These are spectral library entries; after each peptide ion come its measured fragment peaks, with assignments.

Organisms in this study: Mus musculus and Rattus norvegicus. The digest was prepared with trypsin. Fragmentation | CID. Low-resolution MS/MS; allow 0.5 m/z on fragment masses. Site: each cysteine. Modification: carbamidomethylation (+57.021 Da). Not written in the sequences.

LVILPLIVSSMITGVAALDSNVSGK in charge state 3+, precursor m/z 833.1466
291.1 11 y3
326.3 8 b3
439.3 19 b4
440.3 6 b4 13C
504.3 8 y5
591.2 25 y6
592.2 9 y6 13C
649.5 12 b6
706.3 56 y7
707.3 23 y7 13C
710.6 11 b14-H2O 2+
719.6 9 b14 2+
730.5 5
746.6 5
747.4 6
748.4 12
755.0 10
758.3 5
761.3 5
762.5 19 b7
763.5 13
769.1 15 b15 2+
771.4 5
791.2 6
797.5 6
800.7 6
801.5 9 y8-H2O
840.4 26 b17 2+
846.4 9
861.7 28 b8
862.7 7 b8 13C
890.5 49 y9
891.5 17 y9 13C
896.8 14 b18 2+
917.6 5
944.5 5 y10-NH3
949.6 9
961.5 27 y10
962.5 12 y10 13C
968.6 10
974.5 5
998.0 20 b20 2+
1021.4 11
1030.3 100 y21 2+
1046.4 7
1086.8 19 y22 2+
1098.5 12
1104.5 38 b22 2+
1134.8 9
1139.0 5
1143.4 41 y23 2+
1144.4 8
1147.9 31 b23 2+
1167.7 5
1169.5 9
1218.9 7 y13
1240.8 7
1241.7 6
1279.8 7 b12
1381.1 6 b13
1438.0 5 b14
1537.1 13 b15
1538.0 7 b15 13C
1793.2 7
Posterior probability: 0.99

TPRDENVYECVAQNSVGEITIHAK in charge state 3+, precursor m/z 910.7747
355.2 11 y3 or b3
468.2 8 y4
569.3 23 y5
587.4 8
632.7 12 b10 2+
640.0 9
669.3 7
682.4 17 y6
683.4 6 y6 13C
684.4 9 y13 2+
711.4 8 y19 3+
713.3 12 b6
717.9 12 b12 2+
722.4 6
784.4 10
811.4 16 y7
812.4 45 b7
813.5 17 b7 13C
814.7 9
850.6 10
865.3 6
868.4 100 y8
869.5 41 y8 13C
870.6 9
873.7 8
874.4 6
878.7 7 y16 2+
882.7 11 b15 2+
951.8 6
960.3 13 y17 2+ or b17 2+
967.6 35 y9
968.6 14 y9 13C
975.5 21 b8
980.6 6
1054.6 39 y10
1055.6 25 y10 13C
1072.8 12
1104.5 32 b9
1105.6 12 b9 13C
1123.6 10
1151.6 26 y11-NH3
1152.6 19 y11-NH3 13C
1168.6 39 y11
1169.7 14 y11 13C
1170.9 8
1248.7 7
1253.6 6
1257.4 20 b22 2+
1264.6 13 b10
1265.6 6 b10 13C
1279.7 19 y12-NH3
1280.6 8 y12-NH3 13C
1293.0 14 b23 2+
1296.7 16 y12
1297.7 8 y12 13C
1350.7 8 y13-NH3
1351.7 6 y13-NH3 13C
1363.6 23 b11
1364.6 11 b11 13C
1367.7 24 y13
1368.7 12 y13 13C
1434.6 17 b12
1435.7 11 b12 13C
1562.7 8 b13
Posterior probability: 0.99

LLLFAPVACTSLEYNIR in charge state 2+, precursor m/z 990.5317
332.2 5
340.3 5 b3
400.3 7
402.2 4 y3
417.4 4
444.7 3
445.3 7
466.9 4
488.4 3
513.4 5
514.3 4
530.4 7 a5
558.4 8 b5
565.4 7 y4
676.5 4
694.5 9 y5
695.5 9
712.3 37 y12 2+
747.9 17
807.5 4 y6
808.5 5
821.6 6
825.3 4
877.9 4
894.6 9 y7
895.7 5 y7 13C
909.0 4
917.9 4
919.6 38
937.4 4
939.4 5
945.2 3
947.1 21
955.0 4
958.4 6
964.6 5
995.6 5 y8
996.6 4
1041.6 5
1047.6 4
1063.1 4
1086.6 5 b10
1131.3 5
1133.8 5
1154.5 4
1155.6 15 y9
1156.7 18 b11-NH3
1171.4 7
1216.4 5
1219.7 7
1220.8 6
1226.7 12 y10
1227.7 16
1257.9 4
1325.7 5 y11
1365.8 5
1381.4 4
1406.0 6
1422.8 40 y12
1423.8 100
1424.6 4
1493.8 16 y13
1494.9 20
1641.9 7
Posterior probability: 0.99

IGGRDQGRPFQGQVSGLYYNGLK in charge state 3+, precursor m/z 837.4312
317.2 7 y3
421.0 5
427.2 6
499.3 29 b5
594.3 5 y5
595.3 8
607.2 5
627.3 5 b6
685.7 7
699.6 9 b13 2+
735.2 11
749.2 8
751.4 20 b21 3+
757.5 5 y6
758.5 6
774.9 5
778.5 5
780.5 9
783.9 6
792.8 12 b15 2+
806.3 6
863.8 36
864.6 5
877.7 41 b17 2+
878.6 7
925.3 5
928.7 5
936.9 7
945.3 44
950.8 7
959.2 77 b18 2+
960.1 9
989.7 5
997.4 5
998.3 16
1006.9 22 y18 2+
1007.5 7
1013.5 5
1014.6 8 y9
1015.7 10
1026.8 30
1027.6 7
1031.9 6
1040.7 44 b19 2+
1041.7 10
1049.7 27
1055.4 5
1056.2 5
1084.7 5 b10
1089.7 5
1098.2 100
1112.5 14
1117.5 10 b21-H2O 2+ or b21-NH3 2+
1118.2 6
1126.4 59 b21 2+
1127.2 27
1160.4 13
1168.9 32
1169.7 12
1174.8 8
1182.9 31 b22 2+
1183.6 18
1191.9 9
1192.7 5
Posterior probability: 0.99

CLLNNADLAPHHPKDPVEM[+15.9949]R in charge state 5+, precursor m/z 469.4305
307.9 2
324.2 1
343.7 6
384.2 2
387.0 4
415.4 2
417.9 1
421.4 2
424.6 1
432.8 2
477.3 5 y12 3+
494.4 3 y8 2+
499.3 1
501.3 2 b4
509.3 1
515.1 19 y13 3+
547.5 4
548.4 1
553.5 100 y14 3+
554.5 2
562.7 2
577.2 5 y15 3+
598.3 2 b5-NH3
615.2 13 b5
616.3 4 b5 13C
630.0 3
647.3 1
669.1 1
671.5 1
680.0 5 y11 2+
715.6 1
737.5 1
784.3 1
Posterior probability: 0.99